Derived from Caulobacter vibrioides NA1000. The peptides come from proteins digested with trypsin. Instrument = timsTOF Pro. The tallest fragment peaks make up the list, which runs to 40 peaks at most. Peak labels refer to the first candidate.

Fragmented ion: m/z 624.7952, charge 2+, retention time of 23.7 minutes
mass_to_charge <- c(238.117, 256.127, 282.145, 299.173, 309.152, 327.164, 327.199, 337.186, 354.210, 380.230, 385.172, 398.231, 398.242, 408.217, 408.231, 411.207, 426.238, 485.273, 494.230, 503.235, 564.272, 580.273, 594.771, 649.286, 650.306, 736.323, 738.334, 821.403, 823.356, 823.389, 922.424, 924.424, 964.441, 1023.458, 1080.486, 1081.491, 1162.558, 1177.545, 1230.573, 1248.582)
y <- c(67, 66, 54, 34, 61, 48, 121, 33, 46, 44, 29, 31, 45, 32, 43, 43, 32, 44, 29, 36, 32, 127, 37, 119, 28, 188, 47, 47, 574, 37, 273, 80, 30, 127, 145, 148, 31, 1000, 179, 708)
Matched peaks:
internal-PGT: 256.127
a4: 299.173
b4-H2O: 309.152
b4: 327.164
a5: 398.242
b5-H2O: 408.217
b5: 426.238
y9-H2O^2+: 503.235
y11-H2O^2+: 580.273
y5: 649.286
y6: 736.323
y7: 823.356
y8: 922.424
y9: 1023.458
y10: 1080.486
y10 M+1: 1081.491
y11: 1177.545
prec: 1248.582
Best hit: APGTVSSAC[Carbamidomethyl]GWR (confident, 99%)
PTMs: carbamidomethylation on C9; Formula: C52H81N17O17S; Monoisotopic mass: 1247.5717 Da; Precursor error: +3.3 ppm; Bond coverage: 7 of 11; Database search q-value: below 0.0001; Protein match: Ferrochelatase (hemH, B8GW40); Neutral mass: 1247.576 Da; Residues whose order the peaks leave open: A8-R12